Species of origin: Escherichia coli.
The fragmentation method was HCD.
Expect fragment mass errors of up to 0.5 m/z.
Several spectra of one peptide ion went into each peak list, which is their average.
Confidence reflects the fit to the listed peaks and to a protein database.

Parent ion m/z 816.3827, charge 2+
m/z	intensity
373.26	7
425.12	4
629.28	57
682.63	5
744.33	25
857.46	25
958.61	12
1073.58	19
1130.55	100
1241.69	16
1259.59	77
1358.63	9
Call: MAAVEGDTLDPEVER
Conf.: 99%
Backbone bonds with an ion: 8 of 14; Taxon: Escherichia coli
What each peak is:
373.26  b4
629.28  y5
744.33  y6
857.46  y7
958.61  y8
1073.58  y9
1130.55  y10
1241.69  y11-H2O
1259.59  y11
1358.63  y12